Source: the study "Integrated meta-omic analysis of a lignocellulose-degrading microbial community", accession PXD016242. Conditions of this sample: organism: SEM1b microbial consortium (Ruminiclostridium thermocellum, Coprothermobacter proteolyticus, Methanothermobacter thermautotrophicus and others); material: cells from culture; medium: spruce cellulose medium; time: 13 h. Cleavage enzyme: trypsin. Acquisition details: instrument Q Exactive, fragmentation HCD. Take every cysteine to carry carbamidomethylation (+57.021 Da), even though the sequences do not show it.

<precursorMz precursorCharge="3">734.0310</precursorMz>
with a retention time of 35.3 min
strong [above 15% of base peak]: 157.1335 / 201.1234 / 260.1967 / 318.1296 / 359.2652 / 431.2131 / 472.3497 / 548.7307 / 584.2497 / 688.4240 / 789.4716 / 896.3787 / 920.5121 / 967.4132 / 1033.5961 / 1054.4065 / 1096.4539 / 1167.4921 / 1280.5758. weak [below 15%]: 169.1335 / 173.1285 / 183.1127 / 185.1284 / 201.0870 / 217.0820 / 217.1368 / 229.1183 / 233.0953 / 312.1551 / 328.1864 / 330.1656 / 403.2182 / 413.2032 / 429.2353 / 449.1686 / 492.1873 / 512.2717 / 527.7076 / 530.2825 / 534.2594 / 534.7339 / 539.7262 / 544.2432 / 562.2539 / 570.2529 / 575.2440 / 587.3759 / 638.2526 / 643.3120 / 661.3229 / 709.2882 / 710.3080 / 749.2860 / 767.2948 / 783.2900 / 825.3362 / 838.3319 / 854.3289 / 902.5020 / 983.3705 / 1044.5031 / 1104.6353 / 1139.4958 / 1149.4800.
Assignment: LSEEGGHDAAEAIMTTDLVLK - secure
Formula: C93H154N24O35S; Matched intensity: 79%; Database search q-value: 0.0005; Protein match: Arginine biosynthesis bifunctional protein ArgJ (argJ, A3DBJ3); Position in protein: 137-157; Taxon: Acetivibrio thermocellus; Measured neutral mass: 2199.071 Da; Stretches of unproven order: L1-S2, E4-H7, L20-K21
Annotated peaks:
260.1967 y2
359.2652 y3
472.3497 y4
587.3759 y5
688.4240 y6
789.4716 y7
920.5121 y8
1033.5961 y9
1104.6353 y10
201.1234 b2
330.1656 b3
710.3080 b7
825.3362 b8
896.3787 b9
967.4132 b10
1096.4539 b11
548.7307 b11^2+
1167.4921 b12
584.2497 b12^2+
1280.5758 b13
902.5020 y8-H2O
183.1127 b2-H2O
312.1551 b3-H2O
539.7262 b11-H2O^2+
1149.4800 b12-H2O
575.2440 b12-H2O^2+
173.1285 a2
1139.4958 a12
157.1335 int. AI-CO
185.1284 int. AI
201.0870 int. AE
217.0820 int. SE
229.1183 int. DL
233.0953 int. MT
318.1296 int. TTD
328.1864 int. DLV
429.2353 int. TDLV
431.2131 int. TTDL
449.1686 int. MTTD